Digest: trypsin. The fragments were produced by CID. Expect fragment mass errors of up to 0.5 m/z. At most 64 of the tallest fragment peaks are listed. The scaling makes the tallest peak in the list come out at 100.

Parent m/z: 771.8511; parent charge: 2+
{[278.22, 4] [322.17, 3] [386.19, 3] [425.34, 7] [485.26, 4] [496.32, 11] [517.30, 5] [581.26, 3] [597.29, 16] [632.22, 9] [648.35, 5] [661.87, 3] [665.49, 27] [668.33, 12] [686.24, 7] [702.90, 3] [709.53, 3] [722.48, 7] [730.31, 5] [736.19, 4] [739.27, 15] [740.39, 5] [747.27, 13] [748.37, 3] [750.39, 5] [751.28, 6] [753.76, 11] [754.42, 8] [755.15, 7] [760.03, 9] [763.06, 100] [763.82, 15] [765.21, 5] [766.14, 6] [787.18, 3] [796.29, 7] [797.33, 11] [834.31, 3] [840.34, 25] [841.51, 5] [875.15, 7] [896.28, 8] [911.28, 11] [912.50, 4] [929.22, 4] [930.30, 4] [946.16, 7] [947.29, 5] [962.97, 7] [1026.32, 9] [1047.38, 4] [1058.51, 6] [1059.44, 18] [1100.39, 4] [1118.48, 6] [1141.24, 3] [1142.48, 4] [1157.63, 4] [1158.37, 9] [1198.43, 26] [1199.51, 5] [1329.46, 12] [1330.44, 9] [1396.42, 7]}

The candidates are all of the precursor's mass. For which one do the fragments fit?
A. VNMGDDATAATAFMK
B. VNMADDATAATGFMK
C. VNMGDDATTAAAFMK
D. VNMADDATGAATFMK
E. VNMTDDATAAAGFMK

It's A: VNMGDDATAATAFMK. b and y ions matched in the spectrum: 22 for A, 8 for B, 18 for C, 12 for D and 10 for E.

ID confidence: 99%
Labelled peaks: 763.06 = precursor-H2O^2; 665.49 = y13^2; 1198.43 = y12; 840.34 = y8; 597.29 = y5; 739.27 = y7; 668.33 = y6; 1329.46 = y13; 496.32 = y4; 911.28 = y9; 632.22 = b6; 1026.32 = y10; 1330.44 = y13 iso1; 425.34 = y3; 1396.42 = b14; 875.15 = b9; 946.16 = b10; 686.24 = b7-NH3; 1118.48 = b12; 517.30 = b5; 841.51 = y8 iso1; 947.29 = b10 iso1; 740.39 = y7 iso1; 1199.51 = y12 iso1; 929.22 = b10-NH3; 278.22 = y2; 1100.39 = b12-H2O; 1047.38 = b11; 787.18 = b8-NH3